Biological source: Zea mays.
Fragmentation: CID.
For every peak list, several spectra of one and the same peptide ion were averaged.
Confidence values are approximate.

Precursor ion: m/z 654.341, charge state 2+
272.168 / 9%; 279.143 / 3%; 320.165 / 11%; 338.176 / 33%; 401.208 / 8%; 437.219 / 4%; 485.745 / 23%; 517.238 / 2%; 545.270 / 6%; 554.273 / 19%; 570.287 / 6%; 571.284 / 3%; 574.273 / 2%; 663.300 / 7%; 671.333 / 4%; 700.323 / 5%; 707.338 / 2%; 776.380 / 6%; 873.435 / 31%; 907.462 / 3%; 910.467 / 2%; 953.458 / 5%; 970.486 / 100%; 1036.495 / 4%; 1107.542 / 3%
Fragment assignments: y_2 +PR at 272.168 | y_3 +E at 401.208 | y_5 +FD at 663.300 | y_6 +L at 776.380 | y_7 +P at 873.435 | y_7^2 at 437.219 | y_8 +P at 970.486 | y_8^2 at 485.745 | y_9 +H at 1107.542 | y_9^2 at 554.273 | b_3 +SLH at 338.176 | b_8 at 907.462 | b_9 +E at 1036.495 | y_8-17 at 953.458 | y_9-18^2 at 545.270 | b_3-18 at 320.165 | int PPLFD at 570.287 | int PPLFD 13C at 571.284
Plausible peptides:
1) SLHPPLFDEPR, probability 0.99
Monoisotopic mass: 1306.6670 Da; Matched intensity: 93%; Order taken from the database: S1-L2, F7-D8, P10-R11